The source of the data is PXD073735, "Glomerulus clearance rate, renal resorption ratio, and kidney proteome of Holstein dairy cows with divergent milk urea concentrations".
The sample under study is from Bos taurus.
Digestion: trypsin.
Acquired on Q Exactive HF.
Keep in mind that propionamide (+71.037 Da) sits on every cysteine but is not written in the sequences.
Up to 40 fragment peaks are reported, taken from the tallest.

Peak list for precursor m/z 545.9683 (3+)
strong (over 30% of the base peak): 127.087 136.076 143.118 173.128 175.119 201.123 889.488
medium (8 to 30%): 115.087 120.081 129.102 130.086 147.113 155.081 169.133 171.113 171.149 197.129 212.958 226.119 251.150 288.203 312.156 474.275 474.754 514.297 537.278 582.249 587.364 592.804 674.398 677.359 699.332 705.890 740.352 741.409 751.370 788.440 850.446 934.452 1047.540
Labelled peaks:
175.12  y1+ +R
514.30  y4+ +PIE
677.36  y5+ +Y
934.45  y7+ +QE
1047.54  y8+ +I
592.80  y9++ +H
705.89  y11++ +LI
741.41  y12++ +A
155.08  b2+ +GP
226.12  b3+ +A
127.09  a2+
136.08  imm. Y
Call: GPALIHIQEYPIER - 99%
Modified residues: none
Backbone bonds with an ion: 8 of 13
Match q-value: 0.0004
Neutral mass: 1634.883 Da
Probably mixed in: SITNSIWIR (2+, m/z 545.30): b2+ 201.12, y2+ 288.20, y4+ 587.36, y5+ 674.40, y6+ 788.44, y7+ 889.49